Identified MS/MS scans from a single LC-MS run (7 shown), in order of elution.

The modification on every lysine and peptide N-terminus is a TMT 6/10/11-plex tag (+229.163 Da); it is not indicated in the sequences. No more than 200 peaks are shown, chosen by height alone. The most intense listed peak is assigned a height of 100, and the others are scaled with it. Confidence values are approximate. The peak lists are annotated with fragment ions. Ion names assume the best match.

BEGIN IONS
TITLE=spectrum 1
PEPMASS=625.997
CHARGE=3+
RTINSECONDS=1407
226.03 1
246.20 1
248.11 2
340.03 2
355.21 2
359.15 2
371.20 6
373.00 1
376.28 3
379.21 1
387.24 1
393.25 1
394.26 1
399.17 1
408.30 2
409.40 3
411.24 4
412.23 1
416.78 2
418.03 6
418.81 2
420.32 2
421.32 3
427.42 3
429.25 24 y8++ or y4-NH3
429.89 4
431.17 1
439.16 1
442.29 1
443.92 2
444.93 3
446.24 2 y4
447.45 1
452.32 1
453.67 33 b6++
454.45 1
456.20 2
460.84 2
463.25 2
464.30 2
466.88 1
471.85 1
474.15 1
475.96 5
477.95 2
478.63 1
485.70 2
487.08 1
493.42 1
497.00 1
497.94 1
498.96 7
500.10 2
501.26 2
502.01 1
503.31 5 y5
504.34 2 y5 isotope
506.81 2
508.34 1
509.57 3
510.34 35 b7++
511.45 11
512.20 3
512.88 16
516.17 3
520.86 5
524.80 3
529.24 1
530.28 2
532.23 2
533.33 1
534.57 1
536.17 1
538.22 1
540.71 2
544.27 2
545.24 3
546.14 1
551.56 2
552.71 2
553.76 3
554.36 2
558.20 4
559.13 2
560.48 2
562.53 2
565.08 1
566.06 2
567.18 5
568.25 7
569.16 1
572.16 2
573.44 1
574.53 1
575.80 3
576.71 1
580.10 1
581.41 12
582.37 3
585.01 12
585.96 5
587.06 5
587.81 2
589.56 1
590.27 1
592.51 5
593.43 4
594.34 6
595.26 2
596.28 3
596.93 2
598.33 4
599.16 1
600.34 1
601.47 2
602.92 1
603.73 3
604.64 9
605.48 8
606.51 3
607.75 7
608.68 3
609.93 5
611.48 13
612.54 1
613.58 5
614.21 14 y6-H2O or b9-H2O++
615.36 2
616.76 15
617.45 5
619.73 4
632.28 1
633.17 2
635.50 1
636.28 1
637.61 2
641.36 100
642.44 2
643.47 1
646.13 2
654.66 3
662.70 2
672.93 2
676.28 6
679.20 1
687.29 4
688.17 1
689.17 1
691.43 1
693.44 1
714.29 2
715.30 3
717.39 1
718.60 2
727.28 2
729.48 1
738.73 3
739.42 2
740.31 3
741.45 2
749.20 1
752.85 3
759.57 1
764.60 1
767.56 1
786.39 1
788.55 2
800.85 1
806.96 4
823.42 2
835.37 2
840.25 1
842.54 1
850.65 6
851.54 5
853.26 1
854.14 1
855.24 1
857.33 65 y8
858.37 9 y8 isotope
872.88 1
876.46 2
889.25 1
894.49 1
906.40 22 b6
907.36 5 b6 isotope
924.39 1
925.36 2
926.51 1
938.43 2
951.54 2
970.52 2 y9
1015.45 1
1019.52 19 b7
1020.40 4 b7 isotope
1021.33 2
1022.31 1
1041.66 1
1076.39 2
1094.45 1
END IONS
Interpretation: VEETM[+15.9949]ALPQEGSLAR, 0.99
Mods: oxidation on M5; Share of listed intensity explained: 29%; Residues the ladder does not order: V1-A6, P8-E10, S12-R15

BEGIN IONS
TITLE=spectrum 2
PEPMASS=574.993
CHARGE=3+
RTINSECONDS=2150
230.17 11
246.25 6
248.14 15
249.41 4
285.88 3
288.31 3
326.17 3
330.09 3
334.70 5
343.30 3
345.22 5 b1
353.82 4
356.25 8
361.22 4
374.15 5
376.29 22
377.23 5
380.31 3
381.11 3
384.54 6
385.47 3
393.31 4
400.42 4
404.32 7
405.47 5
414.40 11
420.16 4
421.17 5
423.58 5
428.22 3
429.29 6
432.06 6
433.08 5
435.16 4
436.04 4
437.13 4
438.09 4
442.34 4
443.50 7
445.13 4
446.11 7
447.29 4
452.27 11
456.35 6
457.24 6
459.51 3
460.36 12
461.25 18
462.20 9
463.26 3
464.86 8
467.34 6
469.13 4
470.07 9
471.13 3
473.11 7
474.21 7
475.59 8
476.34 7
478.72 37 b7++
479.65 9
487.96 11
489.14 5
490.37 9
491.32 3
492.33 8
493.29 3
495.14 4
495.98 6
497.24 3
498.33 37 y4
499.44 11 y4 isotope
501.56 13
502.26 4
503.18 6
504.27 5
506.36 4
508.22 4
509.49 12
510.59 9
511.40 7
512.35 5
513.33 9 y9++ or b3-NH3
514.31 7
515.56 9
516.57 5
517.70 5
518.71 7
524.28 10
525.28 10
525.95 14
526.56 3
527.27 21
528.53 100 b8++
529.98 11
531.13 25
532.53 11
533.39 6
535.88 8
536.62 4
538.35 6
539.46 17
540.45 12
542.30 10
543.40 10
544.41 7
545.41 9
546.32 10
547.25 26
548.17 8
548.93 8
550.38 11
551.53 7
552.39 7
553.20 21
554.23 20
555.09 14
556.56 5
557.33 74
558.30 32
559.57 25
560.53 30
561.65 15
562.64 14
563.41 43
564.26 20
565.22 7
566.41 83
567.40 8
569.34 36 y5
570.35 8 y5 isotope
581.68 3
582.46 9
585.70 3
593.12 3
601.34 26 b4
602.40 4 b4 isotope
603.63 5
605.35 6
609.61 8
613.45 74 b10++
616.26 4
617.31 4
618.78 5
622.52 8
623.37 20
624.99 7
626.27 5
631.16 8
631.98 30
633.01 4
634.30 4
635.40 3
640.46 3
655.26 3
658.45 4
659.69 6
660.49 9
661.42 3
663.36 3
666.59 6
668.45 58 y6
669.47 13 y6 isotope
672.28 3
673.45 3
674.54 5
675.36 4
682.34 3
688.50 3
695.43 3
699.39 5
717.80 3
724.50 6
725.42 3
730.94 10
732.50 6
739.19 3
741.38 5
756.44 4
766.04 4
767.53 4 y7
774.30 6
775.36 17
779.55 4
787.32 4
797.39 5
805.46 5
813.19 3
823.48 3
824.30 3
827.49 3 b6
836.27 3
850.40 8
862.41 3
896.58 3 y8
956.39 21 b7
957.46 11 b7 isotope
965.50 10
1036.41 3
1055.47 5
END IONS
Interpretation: DGQAPEEVVAPLLR, 0.90
Mods: only the fixed ones; Share of listed intensity explained: 23%; Residues the ladder does not order: G2-A4, P5-E6, P11-R14

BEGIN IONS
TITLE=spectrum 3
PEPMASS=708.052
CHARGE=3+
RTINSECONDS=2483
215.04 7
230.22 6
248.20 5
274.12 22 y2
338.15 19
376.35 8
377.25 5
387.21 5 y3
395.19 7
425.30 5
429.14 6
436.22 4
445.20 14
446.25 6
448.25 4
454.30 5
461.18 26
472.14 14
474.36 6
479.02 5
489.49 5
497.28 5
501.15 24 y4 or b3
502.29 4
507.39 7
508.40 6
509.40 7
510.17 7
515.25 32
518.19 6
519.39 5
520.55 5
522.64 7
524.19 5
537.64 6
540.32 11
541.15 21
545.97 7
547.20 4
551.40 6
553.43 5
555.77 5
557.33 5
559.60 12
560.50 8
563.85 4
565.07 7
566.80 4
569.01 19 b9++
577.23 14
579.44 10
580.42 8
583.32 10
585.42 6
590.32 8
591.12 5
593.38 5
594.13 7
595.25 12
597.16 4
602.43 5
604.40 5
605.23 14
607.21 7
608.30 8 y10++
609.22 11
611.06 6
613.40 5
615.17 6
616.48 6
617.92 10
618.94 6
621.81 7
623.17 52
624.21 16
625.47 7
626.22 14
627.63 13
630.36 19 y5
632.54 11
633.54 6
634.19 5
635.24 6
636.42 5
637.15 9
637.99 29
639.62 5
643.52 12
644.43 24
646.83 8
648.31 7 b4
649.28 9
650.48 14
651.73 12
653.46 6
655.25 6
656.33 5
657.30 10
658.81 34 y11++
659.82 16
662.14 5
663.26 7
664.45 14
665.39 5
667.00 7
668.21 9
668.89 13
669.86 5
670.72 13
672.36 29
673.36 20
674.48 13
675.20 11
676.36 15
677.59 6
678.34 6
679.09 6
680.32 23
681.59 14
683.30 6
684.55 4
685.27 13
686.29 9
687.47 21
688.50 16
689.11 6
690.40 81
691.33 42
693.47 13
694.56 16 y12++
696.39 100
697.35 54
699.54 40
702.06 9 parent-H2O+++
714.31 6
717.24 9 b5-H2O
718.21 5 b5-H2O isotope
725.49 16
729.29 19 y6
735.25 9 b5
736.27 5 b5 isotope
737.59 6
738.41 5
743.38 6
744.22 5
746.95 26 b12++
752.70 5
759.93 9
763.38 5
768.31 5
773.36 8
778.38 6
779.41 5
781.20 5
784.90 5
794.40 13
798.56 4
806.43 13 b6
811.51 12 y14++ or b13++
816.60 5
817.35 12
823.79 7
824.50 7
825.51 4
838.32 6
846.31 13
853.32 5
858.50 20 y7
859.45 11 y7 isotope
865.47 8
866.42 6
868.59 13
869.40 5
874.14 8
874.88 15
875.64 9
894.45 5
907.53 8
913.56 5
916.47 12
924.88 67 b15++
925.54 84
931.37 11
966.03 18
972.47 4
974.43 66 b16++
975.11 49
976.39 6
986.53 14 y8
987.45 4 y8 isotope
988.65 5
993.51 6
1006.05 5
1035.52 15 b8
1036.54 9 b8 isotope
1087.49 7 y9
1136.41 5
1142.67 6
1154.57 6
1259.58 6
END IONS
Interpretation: TGLFSATQTQEVENLVR, 0.90
Mods: only the fixed ones; Share of listed intensity explained: 20%; Residues the ladder does not order: T1-F4, E13-N14

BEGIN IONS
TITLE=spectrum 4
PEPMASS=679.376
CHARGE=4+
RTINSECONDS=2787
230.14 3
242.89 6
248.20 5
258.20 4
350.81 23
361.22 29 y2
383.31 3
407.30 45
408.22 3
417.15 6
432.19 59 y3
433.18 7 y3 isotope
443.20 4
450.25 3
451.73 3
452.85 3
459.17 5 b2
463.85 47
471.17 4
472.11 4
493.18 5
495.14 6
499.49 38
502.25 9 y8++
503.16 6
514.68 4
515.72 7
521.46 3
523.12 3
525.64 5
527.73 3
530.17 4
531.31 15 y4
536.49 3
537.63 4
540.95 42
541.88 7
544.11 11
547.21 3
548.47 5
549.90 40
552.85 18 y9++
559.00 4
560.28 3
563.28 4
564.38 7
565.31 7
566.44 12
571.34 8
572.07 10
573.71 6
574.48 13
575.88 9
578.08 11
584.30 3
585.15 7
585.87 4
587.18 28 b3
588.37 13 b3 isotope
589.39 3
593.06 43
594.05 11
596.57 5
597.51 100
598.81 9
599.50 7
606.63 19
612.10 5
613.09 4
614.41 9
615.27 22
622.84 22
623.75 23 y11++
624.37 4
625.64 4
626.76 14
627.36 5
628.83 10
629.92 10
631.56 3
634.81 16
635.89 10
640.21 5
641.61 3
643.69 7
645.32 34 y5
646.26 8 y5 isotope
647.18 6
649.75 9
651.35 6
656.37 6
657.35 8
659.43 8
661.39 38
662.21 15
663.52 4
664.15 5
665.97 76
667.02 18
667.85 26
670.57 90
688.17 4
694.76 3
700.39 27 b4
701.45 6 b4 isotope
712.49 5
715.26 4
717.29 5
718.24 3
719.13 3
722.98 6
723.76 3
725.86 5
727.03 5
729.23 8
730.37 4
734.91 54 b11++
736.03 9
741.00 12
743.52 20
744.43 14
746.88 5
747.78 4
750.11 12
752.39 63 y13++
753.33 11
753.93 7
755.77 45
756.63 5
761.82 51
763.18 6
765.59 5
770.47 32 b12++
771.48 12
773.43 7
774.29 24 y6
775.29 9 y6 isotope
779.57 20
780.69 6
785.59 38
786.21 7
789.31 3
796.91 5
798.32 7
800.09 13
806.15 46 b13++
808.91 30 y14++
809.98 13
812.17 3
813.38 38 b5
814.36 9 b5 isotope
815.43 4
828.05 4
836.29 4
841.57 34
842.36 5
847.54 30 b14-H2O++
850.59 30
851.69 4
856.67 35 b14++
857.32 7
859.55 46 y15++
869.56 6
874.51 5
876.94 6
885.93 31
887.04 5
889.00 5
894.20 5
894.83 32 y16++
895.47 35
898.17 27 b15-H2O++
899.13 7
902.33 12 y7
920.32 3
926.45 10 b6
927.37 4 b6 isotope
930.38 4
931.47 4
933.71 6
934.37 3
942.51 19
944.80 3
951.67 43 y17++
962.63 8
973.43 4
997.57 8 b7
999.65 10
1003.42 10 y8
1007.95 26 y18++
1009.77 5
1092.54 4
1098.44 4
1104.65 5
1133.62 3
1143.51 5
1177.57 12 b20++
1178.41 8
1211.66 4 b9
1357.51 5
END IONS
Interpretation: TQQLLLATLQEAATTQENVAWR, 0.99
Mods: only the fixed ones; Share of listed intensity explained: 32%; Residues the ladder does not order: T1-Q2, Q10-E11, W21-R22

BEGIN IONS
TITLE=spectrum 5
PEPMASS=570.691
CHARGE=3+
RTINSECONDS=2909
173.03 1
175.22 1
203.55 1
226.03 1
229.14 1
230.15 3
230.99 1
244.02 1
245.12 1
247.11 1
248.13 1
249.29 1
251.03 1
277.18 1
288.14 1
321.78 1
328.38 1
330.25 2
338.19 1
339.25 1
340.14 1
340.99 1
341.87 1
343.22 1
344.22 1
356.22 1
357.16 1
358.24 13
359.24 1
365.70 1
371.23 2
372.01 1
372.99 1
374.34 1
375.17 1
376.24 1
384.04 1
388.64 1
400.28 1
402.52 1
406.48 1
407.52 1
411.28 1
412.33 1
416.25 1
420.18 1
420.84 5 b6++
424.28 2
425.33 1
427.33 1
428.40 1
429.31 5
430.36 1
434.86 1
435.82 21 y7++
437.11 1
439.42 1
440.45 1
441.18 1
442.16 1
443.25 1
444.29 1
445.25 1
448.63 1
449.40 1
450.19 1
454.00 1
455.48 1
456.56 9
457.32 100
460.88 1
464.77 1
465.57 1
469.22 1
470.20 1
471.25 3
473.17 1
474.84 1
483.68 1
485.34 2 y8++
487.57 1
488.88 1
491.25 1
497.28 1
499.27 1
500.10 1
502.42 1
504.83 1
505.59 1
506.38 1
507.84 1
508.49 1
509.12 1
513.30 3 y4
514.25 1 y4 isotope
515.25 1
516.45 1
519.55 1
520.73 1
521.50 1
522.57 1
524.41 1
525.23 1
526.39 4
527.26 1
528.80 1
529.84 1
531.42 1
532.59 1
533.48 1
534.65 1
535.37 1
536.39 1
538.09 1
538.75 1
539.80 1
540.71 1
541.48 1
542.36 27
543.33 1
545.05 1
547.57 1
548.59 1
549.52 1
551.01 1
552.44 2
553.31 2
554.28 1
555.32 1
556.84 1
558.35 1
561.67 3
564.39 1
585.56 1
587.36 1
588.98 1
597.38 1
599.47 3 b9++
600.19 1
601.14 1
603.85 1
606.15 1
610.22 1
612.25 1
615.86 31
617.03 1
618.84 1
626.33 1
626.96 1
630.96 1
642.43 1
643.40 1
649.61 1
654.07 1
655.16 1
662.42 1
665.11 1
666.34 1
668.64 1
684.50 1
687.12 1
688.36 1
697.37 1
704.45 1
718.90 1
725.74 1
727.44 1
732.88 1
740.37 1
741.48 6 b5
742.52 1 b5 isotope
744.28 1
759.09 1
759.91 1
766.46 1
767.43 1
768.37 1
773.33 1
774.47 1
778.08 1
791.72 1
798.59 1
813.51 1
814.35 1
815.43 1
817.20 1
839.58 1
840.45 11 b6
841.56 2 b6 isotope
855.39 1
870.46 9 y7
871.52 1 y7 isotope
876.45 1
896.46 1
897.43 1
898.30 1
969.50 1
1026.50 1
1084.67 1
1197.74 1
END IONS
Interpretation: LLDAVVPFLPLQR, 0.90
Mods: only the fixed ones; Share of listed intensity explained: 19%; Residues the ladder does not order: L1-V5, P7-L9, P10-R13

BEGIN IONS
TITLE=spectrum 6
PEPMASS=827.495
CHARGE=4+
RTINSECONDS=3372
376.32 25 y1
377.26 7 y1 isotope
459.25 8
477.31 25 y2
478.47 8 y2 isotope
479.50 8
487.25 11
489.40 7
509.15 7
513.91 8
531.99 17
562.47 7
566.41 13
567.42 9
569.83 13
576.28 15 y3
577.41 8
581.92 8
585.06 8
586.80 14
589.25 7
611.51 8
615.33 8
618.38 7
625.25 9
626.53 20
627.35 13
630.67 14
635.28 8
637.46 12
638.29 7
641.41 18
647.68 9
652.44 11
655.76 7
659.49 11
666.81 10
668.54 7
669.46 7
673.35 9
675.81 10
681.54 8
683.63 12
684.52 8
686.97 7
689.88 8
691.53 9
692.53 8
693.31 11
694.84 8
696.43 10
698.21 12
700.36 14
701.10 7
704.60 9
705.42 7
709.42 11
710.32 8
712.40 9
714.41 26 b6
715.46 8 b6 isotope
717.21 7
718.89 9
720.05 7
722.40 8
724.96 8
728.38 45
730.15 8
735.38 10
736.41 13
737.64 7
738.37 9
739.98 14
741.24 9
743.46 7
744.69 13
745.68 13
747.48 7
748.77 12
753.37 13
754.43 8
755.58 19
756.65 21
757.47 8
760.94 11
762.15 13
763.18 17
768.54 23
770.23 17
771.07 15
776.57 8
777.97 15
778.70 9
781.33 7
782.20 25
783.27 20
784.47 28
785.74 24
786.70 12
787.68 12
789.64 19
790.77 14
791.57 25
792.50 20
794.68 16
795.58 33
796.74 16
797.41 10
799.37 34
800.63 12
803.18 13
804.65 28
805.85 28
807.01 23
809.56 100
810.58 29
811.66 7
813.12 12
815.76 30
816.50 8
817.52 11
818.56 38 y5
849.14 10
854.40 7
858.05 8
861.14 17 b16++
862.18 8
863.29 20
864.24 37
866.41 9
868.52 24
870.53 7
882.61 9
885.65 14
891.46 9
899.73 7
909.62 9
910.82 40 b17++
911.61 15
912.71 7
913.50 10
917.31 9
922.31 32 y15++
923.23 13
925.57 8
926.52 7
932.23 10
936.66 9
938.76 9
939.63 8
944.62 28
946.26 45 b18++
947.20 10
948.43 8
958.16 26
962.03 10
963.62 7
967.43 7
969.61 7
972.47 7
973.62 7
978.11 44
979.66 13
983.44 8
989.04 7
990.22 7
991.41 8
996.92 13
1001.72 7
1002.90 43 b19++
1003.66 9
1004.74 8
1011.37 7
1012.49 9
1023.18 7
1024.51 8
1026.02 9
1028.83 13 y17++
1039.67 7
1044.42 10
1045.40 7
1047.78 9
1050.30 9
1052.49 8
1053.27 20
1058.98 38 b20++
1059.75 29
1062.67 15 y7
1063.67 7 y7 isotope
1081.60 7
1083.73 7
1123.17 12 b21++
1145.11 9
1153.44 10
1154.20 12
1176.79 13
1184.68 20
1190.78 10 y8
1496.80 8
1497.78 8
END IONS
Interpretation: ALGSVGPVDLLVNNAAVALLQPFLEVTK, 0.90
Mods: only the fixed ones; Share of listed intensity explained: 16%; Residues the ladder does not order: A1-G6, P7-L11, V12-N13, N14-A16, P22-F23, L24-E25

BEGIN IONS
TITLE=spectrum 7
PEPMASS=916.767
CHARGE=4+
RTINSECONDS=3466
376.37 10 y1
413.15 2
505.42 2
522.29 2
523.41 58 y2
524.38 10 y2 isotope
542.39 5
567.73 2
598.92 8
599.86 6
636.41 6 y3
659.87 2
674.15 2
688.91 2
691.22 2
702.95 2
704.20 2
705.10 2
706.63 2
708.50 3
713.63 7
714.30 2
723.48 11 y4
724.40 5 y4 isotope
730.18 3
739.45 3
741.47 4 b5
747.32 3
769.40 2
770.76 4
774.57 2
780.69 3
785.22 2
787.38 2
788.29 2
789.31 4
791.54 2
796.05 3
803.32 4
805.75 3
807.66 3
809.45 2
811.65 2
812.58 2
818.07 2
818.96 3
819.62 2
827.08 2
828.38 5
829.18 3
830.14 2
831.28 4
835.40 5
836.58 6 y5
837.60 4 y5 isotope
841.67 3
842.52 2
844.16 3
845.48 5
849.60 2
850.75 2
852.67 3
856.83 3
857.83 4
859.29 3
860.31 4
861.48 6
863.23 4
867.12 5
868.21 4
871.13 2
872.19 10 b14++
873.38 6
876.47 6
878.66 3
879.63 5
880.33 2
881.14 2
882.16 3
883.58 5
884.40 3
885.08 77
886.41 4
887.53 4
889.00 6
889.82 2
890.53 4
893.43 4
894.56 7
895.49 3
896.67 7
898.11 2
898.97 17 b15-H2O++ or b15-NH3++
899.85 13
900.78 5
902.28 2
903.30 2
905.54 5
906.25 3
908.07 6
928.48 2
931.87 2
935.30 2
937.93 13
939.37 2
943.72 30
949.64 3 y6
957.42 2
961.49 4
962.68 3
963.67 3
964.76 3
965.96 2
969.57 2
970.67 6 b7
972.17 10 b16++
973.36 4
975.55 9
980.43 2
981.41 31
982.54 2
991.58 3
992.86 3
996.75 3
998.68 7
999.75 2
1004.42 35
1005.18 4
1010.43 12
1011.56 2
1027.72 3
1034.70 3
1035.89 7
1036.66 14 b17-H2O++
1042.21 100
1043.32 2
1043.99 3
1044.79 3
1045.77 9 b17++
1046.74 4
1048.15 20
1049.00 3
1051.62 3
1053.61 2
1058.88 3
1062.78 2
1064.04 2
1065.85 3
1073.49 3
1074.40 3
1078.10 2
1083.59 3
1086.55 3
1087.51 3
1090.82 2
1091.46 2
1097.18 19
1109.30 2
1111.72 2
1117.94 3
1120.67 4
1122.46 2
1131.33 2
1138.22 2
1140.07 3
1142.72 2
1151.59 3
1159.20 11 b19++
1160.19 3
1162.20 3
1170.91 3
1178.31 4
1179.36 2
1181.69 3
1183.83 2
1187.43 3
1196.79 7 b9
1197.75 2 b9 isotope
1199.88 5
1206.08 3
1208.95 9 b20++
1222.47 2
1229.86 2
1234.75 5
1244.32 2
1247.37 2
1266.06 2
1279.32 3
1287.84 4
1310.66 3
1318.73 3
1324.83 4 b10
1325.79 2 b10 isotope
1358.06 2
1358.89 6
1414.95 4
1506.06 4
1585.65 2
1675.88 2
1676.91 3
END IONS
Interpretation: VADILTQLLQTDDSAEFNLVNNALLSIFK, 0.90
Mods: only the fixed ones; Share of listed intensity explained: 20%; Residues the ladder does not order: V1-L5, T6-Q7, T11-S14, A15-E16, N18-L19, N21-A23

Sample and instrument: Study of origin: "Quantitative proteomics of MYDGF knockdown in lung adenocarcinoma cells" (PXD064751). The sample was taken from Homo sapiens. The study examines which biological processes MYDGF regulates in lung cells, following its identification as a candidate regulator in EGFR wild-type lung adenocarcinoma. Cells from a normal lung fibroblast line, an EGFR wild-type and an EGFR-mutant adenocarcinoma line were treated with control or MYDGF siRNA and compared by TMT 6-plex proteomics. All six runs are strong cation exchange fractions of one pooled TMT mix. The digesting enzyme was trypsin. Note that the data were acquired on Orbitrap Fusion Lumos with CID fragmentation. Low-resolution MS/MS; allow 0.5 m/z on fragment masses.